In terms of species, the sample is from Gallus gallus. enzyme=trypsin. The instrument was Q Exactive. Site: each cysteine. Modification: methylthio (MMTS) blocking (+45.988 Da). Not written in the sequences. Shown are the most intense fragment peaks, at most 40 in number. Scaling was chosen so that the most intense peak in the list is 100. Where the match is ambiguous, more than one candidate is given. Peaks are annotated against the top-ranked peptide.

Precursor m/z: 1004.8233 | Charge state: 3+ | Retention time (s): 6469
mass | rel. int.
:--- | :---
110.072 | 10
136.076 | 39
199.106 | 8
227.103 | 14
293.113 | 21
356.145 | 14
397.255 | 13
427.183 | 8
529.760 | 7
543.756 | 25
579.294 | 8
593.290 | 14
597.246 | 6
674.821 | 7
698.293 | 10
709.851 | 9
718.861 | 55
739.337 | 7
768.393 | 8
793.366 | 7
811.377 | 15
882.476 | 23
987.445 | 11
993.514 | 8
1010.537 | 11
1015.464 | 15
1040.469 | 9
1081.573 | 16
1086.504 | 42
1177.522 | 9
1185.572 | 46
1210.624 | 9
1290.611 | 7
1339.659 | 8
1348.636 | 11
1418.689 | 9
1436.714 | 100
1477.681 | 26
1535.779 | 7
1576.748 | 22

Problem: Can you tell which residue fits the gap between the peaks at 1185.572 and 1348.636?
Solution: Measured gap 163.064 versus residue mass 163.063: a match to tyrosine (Y).

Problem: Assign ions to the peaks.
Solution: 397.255 (y3), 882.476 (y8), 1010.537 (y9), 1081.573 (y10), 1210.624 (y11), 1339.659 (y12), 1436.714 (y13), 718.861 (y13²⁺), 1535.779 (y14), 768.393 (y14²⁺), 597.246 (b6), 698.293 (b7), 811.377 (b8), 1015.464 (b10), 1086.504 (b11), 543.756 (b11²⁺), 1185.572 (b12), 593.290 (b12²⁺), 1348.636 (b13), 674.821 (b13²⁺), 1477.681 (b14), 739.337 (b14²⁺), 1576.748 (b15), 993.514 (y9-NH3), 1418.689 (y13-H2O), 709.851 (y13-H2O²⁺), 793.366 (b8-H2O), 199.106 (internal-PE-CO), 227.103 (internal-PE), 293.113 (internal-YE), 356.145 (internal-PEE), 427.183 (internal-PEEA), 110.072 (immonium H), 136.076 (immonium Y)

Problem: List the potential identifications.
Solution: {"VGGDMHTIGFAVYEVPEEAQGSQNVHLK": "confident, 99%"}

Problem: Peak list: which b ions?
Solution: b6, b7, b8, b10, b11, b12, b13, b14 and b15.

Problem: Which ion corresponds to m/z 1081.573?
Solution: Assignment for m/z 1081.573: y10, i.e. the last 10 residues (AQGSQNVHLK), charge 1+.

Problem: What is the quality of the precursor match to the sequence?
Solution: Calculated m/z 1004.8222 implies an error of +1.1 ppm.